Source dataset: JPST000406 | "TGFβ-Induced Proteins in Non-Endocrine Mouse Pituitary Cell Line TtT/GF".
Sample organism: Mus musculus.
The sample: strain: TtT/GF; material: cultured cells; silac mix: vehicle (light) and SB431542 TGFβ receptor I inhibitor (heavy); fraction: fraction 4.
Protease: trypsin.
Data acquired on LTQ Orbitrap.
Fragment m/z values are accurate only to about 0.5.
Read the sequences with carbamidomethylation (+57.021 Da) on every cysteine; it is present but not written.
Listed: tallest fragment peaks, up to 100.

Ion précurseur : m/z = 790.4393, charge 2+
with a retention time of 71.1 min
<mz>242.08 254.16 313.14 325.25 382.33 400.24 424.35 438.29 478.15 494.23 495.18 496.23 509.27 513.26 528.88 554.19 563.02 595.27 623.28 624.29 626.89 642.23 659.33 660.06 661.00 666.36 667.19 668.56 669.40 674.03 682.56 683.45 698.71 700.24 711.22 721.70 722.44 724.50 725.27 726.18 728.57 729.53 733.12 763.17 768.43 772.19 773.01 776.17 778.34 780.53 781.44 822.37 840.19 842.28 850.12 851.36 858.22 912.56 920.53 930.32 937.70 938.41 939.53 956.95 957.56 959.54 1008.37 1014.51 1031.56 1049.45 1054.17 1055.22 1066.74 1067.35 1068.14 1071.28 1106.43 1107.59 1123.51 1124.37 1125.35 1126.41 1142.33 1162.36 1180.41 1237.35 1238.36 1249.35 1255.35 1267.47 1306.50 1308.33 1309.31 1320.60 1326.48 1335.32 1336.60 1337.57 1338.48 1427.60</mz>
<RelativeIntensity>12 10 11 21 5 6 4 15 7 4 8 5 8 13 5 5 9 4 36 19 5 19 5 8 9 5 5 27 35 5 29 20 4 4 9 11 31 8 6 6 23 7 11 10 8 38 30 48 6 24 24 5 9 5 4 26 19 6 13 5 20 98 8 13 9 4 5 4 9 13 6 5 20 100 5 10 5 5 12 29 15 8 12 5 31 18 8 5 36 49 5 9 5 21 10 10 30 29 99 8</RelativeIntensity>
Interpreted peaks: 254.16 -> y2 | 325.25 -> y3 | 438.29 -> y4 | 509.27 -> y5 | 623.28 -> y6 | 722.44 -> y7 | 851.36 -> y8 | 938.41 -> y9 | 1067.35 -> y10 | 1180.41 -> y11 | 1267.47 -> y12 | 1338.48 -> y13 | 242.08 -> b2 | 313.14 -> b3 | 400.24 -> b4 | 513.26 -> b5 | 642.23 -> b6 | 858.22 -> b8 | 1071.28 -> b10 | 1142.33 -> b11 | 1255.35 -> b12 | 1326.48 -> b13 | 1427.60 -> b14 | 1049.45 -> y10-18 | 1162.36 -> y11-18 | 1320.60 -> y13-18 | 495.18 -> b5-18 | 711.22 -> b7-18 | 840.19 -> b8-18 | 1124.37 -> b11-18 | 1237.35 -> b12-18 | 939.53 -> y9 13C | 1238.36 -> b12-18 13C
Candidate sequences:
- LQASLESEVNALATK(+6) | secure, 99%
Mods: a heavy SILAC label on K15; Chemical formula: C61[13C]6H116N18O25; Cleavages seen: 13 of 14; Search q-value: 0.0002; Protein: Ankycorbin (Rai14, Q9EP71)